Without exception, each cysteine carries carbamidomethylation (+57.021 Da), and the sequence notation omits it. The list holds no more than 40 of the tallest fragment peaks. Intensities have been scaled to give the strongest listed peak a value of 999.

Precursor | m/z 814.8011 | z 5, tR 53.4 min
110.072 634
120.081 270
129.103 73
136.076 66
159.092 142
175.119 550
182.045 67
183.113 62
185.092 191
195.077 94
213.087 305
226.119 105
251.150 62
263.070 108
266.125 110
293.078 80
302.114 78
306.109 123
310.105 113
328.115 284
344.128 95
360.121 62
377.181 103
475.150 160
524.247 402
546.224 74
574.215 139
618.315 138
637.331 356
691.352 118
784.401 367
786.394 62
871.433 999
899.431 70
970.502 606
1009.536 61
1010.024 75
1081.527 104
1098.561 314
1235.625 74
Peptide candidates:
* [Acetyl]-NPQTHLKDPDMVWDFWSLRPESLHQVSFLFSDR (fairly high, 90%)
Molecular formula: C186H269N49O53S
Error: +2.7 ppm
Source protein: Catalase (CAT, P04040)
Species: Homo sapiens
Measured neutral mass: 4068.969 Da
Peak identities:
110.072 634 immonium H
120.081 270 immonium F
129.103 73 ?
136.076 66 ?
159.092 142 immonium W
175.119 550 y1
182.045 67 ?
183.113 62 ?
185.092 191 internal DP-28
195.077 94 ?
213.087 305 internal DP
226.119 105 a2
251.150 62 internal HL
263.070 108 ?
266.125 110 internal HQ
293.078 80 ?
302.114 78 internal WD
306.109 123 ?
310.105 113 ?
328.115 284 internal DPD
344.128 95 internal PDM
360.121 62 ?
377.181 103 y3
475.150 160 ?
524.247 402 y4
546.224 74 ?
574.215 139 ?
618.315 138 y10^2
637.331 356 y5
691.352 118 ?
784.401 367 y6
786.394 62 ?
871.433 999 y7
899.431 70 ?
970.502 606 y8
1009.536 61 y17^2
1010.024 75 ?
1081.527 104 y9-17
1098.561 314 y9
1235.625 74 y10

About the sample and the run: The sample comes from Homo sapiens. Proteins were proteolysed with trypsin. Note that fragmentation was by HCD.